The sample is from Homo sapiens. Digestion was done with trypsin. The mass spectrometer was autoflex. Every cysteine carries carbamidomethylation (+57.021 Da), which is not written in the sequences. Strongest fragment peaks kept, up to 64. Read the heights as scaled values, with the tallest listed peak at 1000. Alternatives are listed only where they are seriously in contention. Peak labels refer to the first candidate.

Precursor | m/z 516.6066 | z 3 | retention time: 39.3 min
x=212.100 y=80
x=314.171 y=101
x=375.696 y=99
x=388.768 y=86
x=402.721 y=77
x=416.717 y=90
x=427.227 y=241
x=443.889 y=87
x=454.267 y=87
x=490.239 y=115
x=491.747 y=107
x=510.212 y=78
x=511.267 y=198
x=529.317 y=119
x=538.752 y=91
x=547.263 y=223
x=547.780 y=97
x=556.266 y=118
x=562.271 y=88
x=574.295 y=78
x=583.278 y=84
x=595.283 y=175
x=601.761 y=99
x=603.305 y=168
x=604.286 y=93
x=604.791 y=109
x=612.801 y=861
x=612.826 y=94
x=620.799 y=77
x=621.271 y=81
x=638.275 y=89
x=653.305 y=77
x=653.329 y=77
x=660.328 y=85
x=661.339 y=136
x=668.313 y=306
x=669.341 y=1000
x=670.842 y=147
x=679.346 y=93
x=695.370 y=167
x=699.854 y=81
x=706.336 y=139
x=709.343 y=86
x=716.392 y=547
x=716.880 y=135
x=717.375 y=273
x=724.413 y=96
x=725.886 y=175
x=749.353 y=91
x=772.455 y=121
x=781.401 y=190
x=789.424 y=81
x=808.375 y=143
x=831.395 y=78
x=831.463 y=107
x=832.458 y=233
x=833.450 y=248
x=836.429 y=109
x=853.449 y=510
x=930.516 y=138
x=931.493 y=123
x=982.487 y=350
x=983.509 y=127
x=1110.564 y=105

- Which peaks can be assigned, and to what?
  [(603.305, "y5"), (716.392, "y6"), (853.449, "y7"), (427.227, "y7++"), (982.487, "y8"), (491.747, "y8++"), (1110.564, "y9"), (612.801, "y10++"), (669.341, "y11++"), (725.886, "y12++"), (695.370, "b6"), (416.717, "b7++"), (836.429, "y7-NH3"), (547.263, "y9-NH3++"), (604.286, "y10-NH3++"), (660.328, "y11-H2O++"), (716.880, "y12-H2O++"), (717.375, "y12-NH3++"), (604.791, "y10-NH3++ isotope")]

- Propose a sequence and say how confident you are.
  PLLNQEHLEELGR
Probability: 0.99

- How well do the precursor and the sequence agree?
  The theoretical m/z is 516.6107, which gives an error of -8.0 ppm.